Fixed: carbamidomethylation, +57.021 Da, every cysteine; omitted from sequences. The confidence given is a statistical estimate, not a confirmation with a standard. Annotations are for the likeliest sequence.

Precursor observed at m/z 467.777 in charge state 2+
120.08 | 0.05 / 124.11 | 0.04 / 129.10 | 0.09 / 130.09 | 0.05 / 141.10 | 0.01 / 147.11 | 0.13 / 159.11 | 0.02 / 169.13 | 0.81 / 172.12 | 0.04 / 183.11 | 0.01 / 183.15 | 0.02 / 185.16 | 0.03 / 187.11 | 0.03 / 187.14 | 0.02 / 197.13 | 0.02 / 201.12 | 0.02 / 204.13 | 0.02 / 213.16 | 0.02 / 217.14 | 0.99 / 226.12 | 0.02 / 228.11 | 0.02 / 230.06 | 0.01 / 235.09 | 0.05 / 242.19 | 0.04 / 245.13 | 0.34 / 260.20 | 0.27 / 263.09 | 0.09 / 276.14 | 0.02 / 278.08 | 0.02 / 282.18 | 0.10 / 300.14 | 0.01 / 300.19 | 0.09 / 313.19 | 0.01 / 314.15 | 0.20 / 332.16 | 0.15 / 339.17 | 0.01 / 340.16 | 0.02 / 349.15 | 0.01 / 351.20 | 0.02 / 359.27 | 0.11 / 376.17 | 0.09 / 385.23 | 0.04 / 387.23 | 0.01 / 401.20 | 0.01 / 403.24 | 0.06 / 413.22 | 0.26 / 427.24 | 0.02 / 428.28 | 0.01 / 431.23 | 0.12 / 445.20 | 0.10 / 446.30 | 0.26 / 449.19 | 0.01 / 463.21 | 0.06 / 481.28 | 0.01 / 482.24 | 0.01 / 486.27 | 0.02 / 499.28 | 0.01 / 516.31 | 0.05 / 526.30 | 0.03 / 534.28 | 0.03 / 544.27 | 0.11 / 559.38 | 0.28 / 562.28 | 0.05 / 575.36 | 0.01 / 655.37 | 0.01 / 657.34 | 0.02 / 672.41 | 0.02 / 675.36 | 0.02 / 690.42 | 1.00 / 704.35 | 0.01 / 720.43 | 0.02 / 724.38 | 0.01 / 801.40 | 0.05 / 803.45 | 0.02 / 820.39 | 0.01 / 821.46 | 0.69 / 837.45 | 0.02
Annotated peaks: 147.11 y1+ +K, 260.20 y2+ +L, 359.27 y3+ +V, 446.30 y4+ +S, 559.38 y5+ +L, 690.42 y6+ +M, 821.46 y7+ +M, 245.13 b2+ +IM, 376.17 b3+ +M, 675.36 b6+ +LSV, 129.10 y1-H2O+, 130.09 y1-NH3+, 242.19 y2-H2O+, 672.41 y6-H2O+, 803.45 y7-H2O+, 657.34 b6-H2O+, 217.14 a2+, 183.11 LS-H2O internal, 185.16 VL-CO internal, 201.12 LS internal, 213.16 VL internal, 235.09 MM-CO internal, 263.09 MM internal, 282.18 LSV-H2O internal, 300.19 LSV internal, 314.15 MLS-H2O internal, 332.16 MLS internal, 463.21 MMLS internal
Top hit: IMMLSVLK
Reliability: near certain, 99%
Competing matches: none in contention
Modifications: none
Elemental formula: C42H79N9O10S2
Calculated mass: 933.5391 Da
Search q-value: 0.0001
Protein: UDP-glucose:glycoprotein glucosyltransferase 1 (Uggt1, Q6P5E4)

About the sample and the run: The sample was obtained from Mus musculus. Sample details: material: liver; extract: carbamyl-lysine peptide immunoenrichment. The proteins were cleaved with trypsin. Instrument used: Orbitrap Fusion Lumos. Fragmentation used: HCD.